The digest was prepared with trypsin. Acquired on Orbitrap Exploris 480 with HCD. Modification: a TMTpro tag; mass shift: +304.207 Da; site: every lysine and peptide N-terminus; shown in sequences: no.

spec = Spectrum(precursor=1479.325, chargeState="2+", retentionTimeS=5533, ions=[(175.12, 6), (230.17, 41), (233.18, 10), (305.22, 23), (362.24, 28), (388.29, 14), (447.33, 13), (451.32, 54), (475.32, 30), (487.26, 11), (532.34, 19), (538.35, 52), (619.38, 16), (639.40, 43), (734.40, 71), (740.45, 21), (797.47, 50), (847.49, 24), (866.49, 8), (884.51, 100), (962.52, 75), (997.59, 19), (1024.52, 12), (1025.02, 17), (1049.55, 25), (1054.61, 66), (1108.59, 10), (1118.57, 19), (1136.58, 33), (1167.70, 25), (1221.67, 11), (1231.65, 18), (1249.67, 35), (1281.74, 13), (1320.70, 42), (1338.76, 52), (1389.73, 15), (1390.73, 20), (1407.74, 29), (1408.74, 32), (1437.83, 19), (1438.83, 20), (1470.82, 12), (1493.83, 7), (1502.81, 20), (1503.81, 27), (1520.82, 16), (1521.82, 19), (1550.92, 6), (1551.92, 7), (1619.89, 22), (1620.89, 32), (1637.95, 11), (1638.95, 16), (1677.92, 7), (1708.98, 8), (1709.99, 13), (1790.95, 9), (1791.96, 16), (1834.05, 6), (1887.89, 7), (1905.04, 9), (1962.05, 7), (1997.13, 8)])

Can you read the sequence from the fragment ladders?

The precursor appears at m/z 1479.325 with charge 2+; its neutral mass is 2956.635 Da.

Reading from the C-terminal end, the y series starts at water plus a proton (19.018):
y1 451.32: +432.30 = K(+304.21)
y2 538.35: +87.03 = S
y3 639.40: +101.05 = T
y4 740.45: +101.05 = T
y5 797.47: +57.02 = G
y6 884.51: +87.04 = S
y7 997.59: +113.08 = L/I
y8 1054.61: +57.02 = G
y9 1167.70: +113.09 = L/I
y10 1281.74: +114.04 = N
y11 1338.76: +57.02 = G
y12 1437.83: +99.07 = V
y13 1550.92: +113.09 = L/I
y14 1637.95: +87.03 = S
y15 1708.98: +71.03 = A
Gap between the last y ion and the whole peptide (MH+): 1248.66 = a gap, left open

b ladder as read from the N-terminus, with a proton (1.007) as the base:
b1 362.24: +361.23 = G with the terminal +304.21
b2 475.32: +113.08 = L/I
b3 532.34: +57.02 = G
b4 619.38: +87.04 = S
b5 734.40: +115.02 = D
b6 847.49: +113.09 = L/I
b7 962.52: +115.03 = D
b8 1049.55: +87.03 = S
b9 1136.58: +87.03 = S
b10 1249.67: +113.09 = L/I
b11 1320.70: +71.03 = A
b12 1407.74: +87.04 = S
b13 1520.82: +113.08 = L/I
b14 1619.89: +99.07 = V
b16 1790.95: +171.06 = a gap (could be G + N, in either order)

The peptide matched here is GLGSDLDSSLASLVGNLGISGTTSK; its mass is calculated as 2956.621 Da. These steps cannot tell L from I.

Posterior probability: 0.99
Interpreted peaks: [(884.51, "y6"), (962.52, "b7"), (734.40, "b5"), (1054.61, "y8"), (451.32, "y1"), (538.35, "y2"), (1338.76, "y11"), (797.47, "y5"), (639.40, "y3"), (1320.70, "b11"), (1249.67, "b10"), (1136.58, "b9"), (1620.89, "b14 iso1"), (1408.74, "b12 iso1"), (475.32, "b2"), (1407.74, "b12"), (362.24, "b1"), (1503.81, "b13-H2O iso1"), (1049.55, "b8"), (1167.70, "y9"), (847.49, "b6"), (305.22, "intact tag"), (1619.89, "b14"), (740.45, "y4"), (1502.81, "b13-H2O"), (1390.73, "b12-H2O iso1"), (1438.83, "y12 iso1"), (1521.82, "b13 iso1"), (1437.83, "y12"), (997.59, "y7"), (532.34, "b3"), (1118.57, "b9-H2O"), (1231.65, "b10-H2O"), (1791.96, "b16 iso1"), (1520.82, "b13"), (1638.95, "y14 iso1"), (619.38, "b4"), (1389.73, "b12-H2O"), (447.33, "a2"), (1709.99, "y15 iso1"), (1281.74, "y10"), (1470.82, "prec-NH3++"), (1221.67, "a10"), (1637.95, "y14"), (1108.59, "a9"), (1790.95, "b16"), (1708.98, "y15"), (866.49, "y6-H2O"), (1551.92, "y13 iso1"), (1550.92, "y13")]